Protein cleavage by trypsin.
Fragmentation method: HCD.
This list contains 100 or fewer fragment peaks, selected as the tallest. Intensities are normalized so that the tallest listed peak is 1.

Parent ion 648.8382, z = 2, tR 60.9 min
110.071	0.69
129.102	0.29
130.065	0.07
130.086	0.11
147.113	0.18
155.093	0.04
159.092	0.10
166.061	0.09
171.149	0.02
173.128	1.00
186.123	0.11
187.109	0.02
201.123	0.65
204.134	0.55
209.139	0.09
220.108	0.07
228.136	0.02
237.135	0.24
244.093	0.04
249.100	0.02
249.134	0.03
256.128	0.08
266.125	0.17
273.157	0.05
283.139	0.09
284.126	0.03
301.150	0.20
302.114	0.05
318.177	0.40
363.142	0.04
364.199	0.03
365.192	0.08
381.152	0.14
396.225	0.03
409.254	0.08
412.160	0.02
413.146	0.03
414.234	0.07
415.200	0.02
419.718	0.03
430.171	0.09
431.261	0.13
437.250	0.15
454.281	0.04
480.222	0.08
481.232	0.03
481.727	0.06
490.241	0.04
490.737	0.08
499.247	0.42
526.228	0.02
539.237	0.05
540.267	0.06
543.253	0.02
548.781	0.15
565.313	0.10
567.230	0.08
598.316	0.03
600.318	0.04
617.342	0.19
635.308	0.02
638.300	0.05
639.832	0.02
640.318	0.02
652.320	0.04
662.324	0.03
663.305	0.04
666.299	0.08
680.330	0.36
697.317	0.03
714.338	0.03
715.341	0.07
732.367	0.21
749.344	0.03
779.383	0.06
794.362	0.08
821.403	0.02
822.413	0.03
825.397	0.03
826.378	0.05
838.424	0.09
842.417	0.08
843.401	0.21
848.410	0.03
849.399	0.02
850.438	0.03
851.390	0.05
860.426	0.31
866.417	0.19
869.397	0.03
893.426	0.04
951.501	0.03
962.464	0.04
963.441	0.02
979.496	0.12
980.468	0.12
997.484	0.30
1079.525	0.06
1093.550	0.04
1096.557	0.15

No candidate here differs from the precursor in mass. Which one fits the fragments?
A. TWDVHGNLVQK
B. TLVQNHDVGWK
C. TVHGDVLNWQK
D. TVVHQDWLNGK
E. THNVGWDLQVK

Choose D, TVVHQDWLNGK.

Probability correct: 99%
Fragment ions:
110.071 → H immonium
129.102 → y1-18
130.086 → y1-17
147.113 → y1
159.092 → W immonium
173.128 → a2
186.123 → y2-18
187.109 → y2-17
201.123 → b2
204.134 → y2
209.139 → int VH-28
228.136 → int LN
237.135 → int VH
244.093 → int QD
266.125 → int HQ
301.150 → y3-17
302.114 → int DW
318.177 → y3
365.192 → int VHQ
381.152 → int HQD
409.254 → a4
414.234 → y4-17
415.200 → int DWL
430.171 → int QDW
431.261 → y4
437.250 → b4
480.222 → int VHQD
490.241 → y8-18^2
490.737 → y8-17^2
499.247 → y8^2
540.267 → y9-17^2
543.253 → int QDWL
548.781 → y9^2
565.313 → b5
567.230 → int HQDW
598.316 → y10^2
600.318 → y5-17
617.342 → y5
639.832 → precursor-18^2
662.324 → b6-18
663.305 → b6-17
680.330 → b6
715.341 → y6-17
732.367 → y6
838.424 → a7
842.417 → y7-18
843.401 → y7-17
848.410 → b7-18
860.426 → y7
866.417 → b7
951.501 → a8
962.464 → b8-17
979.496 → b8
997.484 → y8
1079.525 → y9-17
1093.550 → b9
1096.557 → y9